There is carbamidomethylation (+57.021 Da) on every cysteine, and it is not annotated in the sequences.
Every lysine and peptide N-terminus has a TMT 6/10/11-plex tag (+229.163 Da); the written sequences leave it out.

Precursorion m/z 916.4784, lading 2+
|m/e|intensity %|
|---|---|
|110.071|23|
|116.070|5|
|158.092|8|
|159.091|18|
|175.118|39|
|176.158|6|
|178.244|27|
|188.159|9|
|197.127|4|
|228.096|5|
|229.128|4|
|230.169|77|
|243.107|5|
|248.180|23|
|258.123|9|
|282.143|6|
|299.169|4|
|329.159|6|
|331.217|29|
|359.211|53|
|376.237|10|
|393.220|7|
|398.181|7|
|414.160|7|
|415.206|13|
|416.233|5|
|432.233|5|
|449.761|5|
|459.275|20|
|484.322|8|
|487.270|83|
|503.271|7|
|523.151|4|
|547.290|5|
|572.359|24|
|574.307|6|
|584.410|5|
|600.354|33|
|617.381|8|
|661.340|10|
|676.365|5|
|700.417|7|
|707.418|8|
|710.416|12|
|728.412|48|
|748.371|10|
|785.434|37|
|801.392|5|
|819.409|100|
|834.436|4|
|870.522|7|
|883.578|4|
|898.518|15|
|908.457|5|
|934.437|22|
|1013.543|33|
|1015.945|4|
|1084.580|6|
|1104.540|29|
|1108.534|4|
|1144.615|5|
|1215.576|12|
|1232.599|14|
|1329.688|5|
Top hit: EQLQGIN[Deamidated]ASSAAWAR
Confidence: confident, 99%
Bond coverage: 13 of 14 | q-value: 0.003 | Stretches of unproven order: W13-A14
Fragment assignments: y1+ (175.118), y3+ (432.233), y4+ (503.271), y5+ (574.307), y6+ (661.340), y7+ (748.371), y8+ (819.409), y9+ (934.437), y11+ (1104.540), y12+ (1232.599), b1+ (359.211), b2+ (487.270), b3+ (600.354), b4+ (728.412), b5+ (785.434), b6+ (898.518), b7+ (1013.543), b8+ (1084.580), b11+ (1329.688), y1-NH3+ (158.092), y2-NH3+ (229.128), y3-NH3+ (415.206), y8-H2O+ (801.392), y12-NH3+ (1215.576), a1+ (331.217), a2+ (459.275), a3+ (572.359), a4+ (700.417), a6+ (870.522), internal AW (258.123), internal LQG (299.169), internal AAW (329.159), immonium W (159.091), tag ion (230.169)

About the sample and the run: Recorded for this sample: organism: Mus musculus; material: cerebral cortex; time: adult; extract: N-glycopeptides (HILIC and multi-lectin enrichment, PNGase F deglycosylated); fraction: 8. Digestion enzyme: trypsin. MS2 spectra: HCD, acquired on Orbitrap Fusion Lumos.